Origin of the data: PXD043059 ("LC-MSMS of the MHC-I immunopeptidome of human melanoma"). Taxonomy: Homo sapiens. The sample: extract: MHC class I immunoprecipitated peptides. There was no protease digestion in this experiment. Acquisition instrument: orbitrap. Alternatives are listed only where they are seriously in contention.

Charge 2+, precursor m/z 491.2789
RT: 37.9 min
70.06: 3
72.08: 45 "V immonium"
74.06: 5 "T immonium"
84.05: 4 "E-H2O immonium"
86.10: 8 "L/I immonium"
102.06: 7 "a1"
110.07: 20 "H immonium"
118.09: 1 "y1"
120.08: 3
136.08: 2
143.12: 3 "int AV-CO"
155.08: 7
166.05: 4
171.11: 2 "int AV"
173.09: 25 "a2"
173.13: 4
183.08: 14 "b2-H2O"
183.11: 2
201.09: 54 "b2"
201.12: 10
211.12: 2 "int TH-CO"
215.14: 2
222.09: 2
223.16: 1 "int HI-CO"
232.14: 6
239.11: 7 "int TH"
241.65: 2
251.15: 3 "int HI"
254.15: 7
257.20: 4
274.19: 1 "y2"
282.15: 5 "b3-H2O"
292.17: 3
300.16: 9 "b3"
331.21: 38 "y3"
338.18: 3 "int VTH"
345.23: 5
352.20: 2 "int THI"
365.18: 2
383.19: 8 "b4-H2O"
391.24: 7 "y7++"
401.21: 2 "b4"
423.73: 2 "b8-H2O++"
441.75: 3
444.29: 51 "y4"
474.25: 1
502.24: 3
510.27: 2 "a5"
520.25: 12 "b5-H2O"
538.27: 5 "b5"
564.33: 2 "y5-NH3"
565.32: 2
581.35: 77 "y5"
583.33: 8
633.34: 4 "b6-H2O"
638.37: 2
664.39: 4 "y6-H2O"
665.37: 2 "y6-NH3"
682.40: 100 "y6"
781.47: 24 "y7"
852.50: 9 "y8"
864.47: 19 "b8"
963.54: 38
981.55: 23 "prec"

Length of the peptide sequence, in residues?
A total of 9 residues.

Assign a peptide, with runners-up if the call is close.
EAVTHIGRV
Reliability: 99%
Also possible: none found

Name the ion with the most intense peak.
At m/z 682.40 the ion is y6, which denotes the last 6 residues (THIGRV), charge 1+.

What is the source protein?
Eukaryotic translation initiation factor 4E (EIF4E, P06730), residues 174 to 182.

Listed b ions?
b2, b3, b4, b5 and b8.

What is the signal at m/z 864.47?
Ion b8 is the peak at m/z 864.47: the first 8 residues (EAVTHIGR), charge 1+.